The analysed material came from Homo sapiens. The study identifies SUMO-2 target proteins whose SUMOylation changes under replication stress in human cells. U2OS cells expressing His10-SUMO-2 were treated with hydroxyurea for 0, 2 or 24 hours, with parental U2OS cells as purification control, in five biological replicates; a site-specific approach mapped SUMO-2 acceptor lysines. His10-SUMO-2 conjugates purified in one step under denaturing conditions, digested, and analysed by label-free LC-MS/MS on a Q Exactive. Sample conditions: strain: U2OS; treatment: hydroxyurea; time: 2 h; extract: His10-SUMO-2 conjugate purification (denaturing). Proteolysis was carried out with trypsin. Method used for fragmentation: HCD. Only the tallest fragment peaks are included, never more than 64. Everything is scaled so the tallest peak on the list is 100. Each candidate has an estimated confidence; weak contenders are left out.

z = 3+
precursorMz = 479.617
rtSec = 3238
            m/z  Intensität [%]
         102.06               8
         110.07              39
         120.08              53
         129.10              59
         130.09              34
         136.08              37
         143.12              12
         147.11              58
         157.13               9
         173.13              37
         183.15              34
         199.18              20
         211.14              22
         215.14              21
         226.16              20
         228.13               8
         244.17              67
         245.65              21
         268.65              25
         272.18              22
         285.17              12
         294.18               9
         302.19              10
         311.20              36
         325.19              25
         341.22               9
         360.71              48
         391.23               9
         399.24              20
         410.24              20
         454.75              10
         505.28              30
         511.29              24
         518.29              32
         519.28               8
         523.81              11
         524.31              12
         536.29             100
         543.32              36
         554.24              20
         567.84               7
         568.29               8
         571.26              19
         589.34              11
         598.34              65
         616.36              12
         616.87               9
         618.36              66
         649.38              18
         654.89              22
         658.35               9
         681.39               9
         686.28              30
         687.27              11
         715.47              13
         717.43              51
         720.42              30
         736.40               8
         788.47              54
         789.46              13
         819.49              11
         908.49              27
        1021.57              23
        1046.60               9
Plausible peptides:
1) ELRHLAVLNFPK 99%
PTMs: none | Elemental formula: C67H109N19O16 | Source protein: Origin recognition complex subunit 5 (ORC5, O43913) | Protein positions: 224-235 | Precursor neutral mass: 1435.829 Da
Peak annotations: 536.29 is b4 | 244.17 is y2 | 618.36 is y5 | 129.10 is y1-H2O | 147.11 is y1 | 788.47 is y7 | 120.08 is immonium F | 717.43 is y6 | 360.71 is b6++ | 110.07 is immonium H | 130.09 is y1-NH3 | 518.29 is b4-H2O | 720.42 is b6 | 505.28 is y4 | 325.19 is b5++ | 268.65 is b4++ | 511.29 is y9-NH3++ | 1021.57 is y9-NH3 | 215.14 is a2 | 410.24 is b7++ | 399.24 is b3 | 226.16 is y2-H2O | 649.38 is b5 | 524.31 is b9++ isotope | 589.34 is y10-NH3++ | 523.81 is b9++ | 819.49 is b7 | 391.23 is y3 | 1046.60 is b9 | 228.13 is internal LN | 102.06 is a1